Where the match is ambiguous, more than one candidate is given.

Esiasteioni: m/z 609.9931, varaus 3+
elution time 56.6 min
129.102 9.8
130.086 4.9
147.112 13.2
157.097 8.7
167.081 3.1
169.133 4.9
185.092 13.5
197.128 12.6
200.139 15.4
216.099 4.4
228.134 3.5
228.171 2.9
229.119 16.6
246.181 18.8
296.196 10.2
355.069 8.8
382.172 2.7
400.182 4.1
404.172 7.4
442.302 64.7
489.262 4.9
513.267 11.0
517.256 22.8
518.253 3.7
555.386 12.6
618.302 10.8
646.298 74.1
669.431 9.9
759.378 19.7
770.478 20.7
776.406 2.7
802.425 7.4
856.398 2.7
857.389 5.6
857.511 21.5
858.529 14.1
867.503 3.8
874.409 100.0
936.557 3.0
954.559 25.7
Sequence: RC[Carbamidomethyl]SLELDPSTNIPVVK
Certainty: 99%
Monoisotopic mass: 1826.9560 Da | Precursor error: +0.8 ppm | Backbone bonds with an ion: 12 of 15 | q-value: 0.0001
Marked peaks:
129.102 9.8 = y1-H2O
130.086 4.9 = y1-NH3
147.112 13.2 = y1
157.097 8.7 = int PS-CO
167.081 3.1 = int PS-H2O
169.133 4.9 = int PV-CO
185.092 13.5 = int PS
197.128 12.6 = int PV
200.139 15.4 = int NI-CO
216.099 4.4 = int TN
228.134 3.5 = int NI
228.171 2.9 = y2-H2O
229.119 16.6 = int LD
246.181 18.8 = y2
296.196 10.2 = int PVV
355.069 8.8 = n/a
382.172 2.7 = n/a
400.182 4.1 = int PSTN
404.172 7.4 = b3
442.302 64.7 = y4
489.262 4.9 = a4
513.267 11.0 = int PSTNI
517.256 22.8 = b4
518.253 3.7 = n/a
555.386 12.6 = y5
618.302 10.8 = a5
646.298 74.1 = b5
669.431 9.9 = y6
759.378 19.7 = b6
770.478 20.7 = y7
776.406 2.7 = n/a
802.425 7.4 = n/a
856.398 2.7 = b7-H2O
857.389 5.6 = b7-NH3
857.511 21.5 = y8
858.529 14.1 = n/a
867.503 3.8 = n/a
874.409 100.0 = b7
936.557 3.0 = y9-H2O
954.559 25.7 = y9

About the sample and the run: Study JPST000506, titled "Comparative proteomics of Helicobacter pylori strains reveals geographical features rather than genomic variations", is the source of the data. Recorded for this sample: organism: Helicobacter pylori. Proteolysis was carried out with trypsin.